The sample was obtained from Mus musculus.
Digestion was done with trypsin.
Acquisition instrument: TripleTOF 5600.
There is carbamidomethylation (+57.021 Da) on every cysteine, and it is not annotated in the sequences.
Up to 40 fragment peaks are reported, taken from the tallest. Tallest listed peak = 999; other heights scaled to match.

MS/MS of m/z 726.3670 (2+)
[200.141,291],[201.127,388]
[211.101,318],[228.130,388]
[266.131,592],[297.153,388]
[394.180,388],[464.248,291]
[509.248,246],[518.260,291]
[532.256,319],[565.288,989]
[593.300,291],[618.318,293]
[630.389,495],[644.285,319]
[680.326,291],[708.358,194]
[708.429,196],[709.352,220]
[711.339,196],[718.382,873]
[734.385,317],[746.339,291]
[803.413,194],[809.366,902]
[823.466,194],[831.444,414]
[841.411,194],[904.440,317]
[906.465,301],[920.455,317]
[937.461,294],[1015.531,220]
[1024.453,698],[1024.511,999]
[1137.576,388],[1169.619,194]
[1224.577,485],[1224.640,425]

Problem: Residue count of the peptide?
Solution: Number of residues: 13.

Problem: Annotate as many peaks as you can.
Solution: 464.248 (y4); 565.288 (y5); 680.326 (y6); 809.366 (y7); 937.461 (y8); 1024.511 (y9); 1137.576 (y10); 228.130 (b2); 297.153 (b3-H2O); 200.141 (a2)

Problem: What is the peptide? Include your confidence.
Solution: NLSLSKEDTTTSR 99%

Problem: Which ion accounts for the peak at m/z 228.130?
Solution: mz=228.130; ion=b2; description=the first 2 residues (NL), charge 1+

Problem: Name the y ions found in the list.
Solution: y4, y5, y6, y7, y8, y9 and y10.

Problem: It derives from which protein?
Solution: Endosome-associated-trafficking regulator 1 (Entr1, A2AIW0), residues 119 to 131.